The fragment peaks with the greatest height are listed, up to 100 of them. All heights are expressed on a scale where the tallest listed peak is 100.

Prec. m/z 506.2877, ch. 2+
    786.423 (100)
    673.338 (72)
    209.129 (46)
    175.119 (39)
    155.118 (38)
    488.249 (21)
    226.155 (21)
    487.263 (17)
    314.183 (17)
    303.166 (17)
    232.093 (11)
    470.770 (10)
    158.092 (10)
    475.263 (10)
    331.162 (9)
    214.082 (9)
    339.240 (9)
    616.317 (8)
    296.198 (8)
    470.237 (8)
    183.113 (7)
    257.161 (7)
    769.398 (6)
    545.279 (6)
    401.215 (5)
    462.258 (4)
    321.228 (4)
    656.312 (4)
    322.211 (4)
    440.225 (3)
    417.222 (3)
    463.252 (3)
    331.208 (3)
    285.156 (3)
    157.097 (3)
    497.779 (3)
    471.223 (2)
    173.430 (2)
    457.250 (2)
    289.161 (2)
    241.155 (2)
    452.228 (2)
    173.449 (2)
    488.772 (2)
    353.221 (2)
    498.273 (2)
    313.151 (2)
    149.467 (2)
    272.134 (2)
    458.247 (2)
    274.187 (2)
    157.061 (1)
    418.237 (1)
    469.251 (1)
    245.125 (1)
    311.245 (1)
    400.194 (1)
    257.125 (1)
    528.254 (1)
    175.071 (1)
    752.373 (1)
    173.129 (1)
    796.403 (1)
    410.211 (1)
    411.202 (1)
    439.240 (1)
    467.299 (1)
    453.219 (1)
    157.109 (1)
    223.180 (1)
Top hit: (+26)-AKLGAQQNR
Assignment confidence: 80%
Annotation: 157.109 is y1-H2O, 158.092 is y1-NH3, 175.119 is y1, 209.129 is b2-NH3, 226.155 is b2, 257.125 is int. QQ, 272.134 is y2-NH3, 289.161 is y2, 311.245 is a3, 321.228 is b3-H2O, 322.211 is b3-NH3, 339.240 is b3, 400.194 is y3-NH3, 417.222 is y3, 467.299 is b5, 497.779 is prec-NH3^2+, 528.254 is y4-NH3, 545.279 is y4, 616.317 is y5, 656.312 is y6-NH3, 673.338 is y6, 769.398 is y7-NH3, 786.423 is y7

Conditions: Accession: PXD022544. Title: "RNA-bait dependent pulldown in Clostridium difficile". Taxonomy: Clostridioides difficile 630. Experimental condition: strain: 630; material: cell lysate; extract: RNA-bait pull-down eluate (streptavidin beads). Protein cleavage by trypsin. Spectra were recorded on Orbitrap Fusion using HCD fragmentation.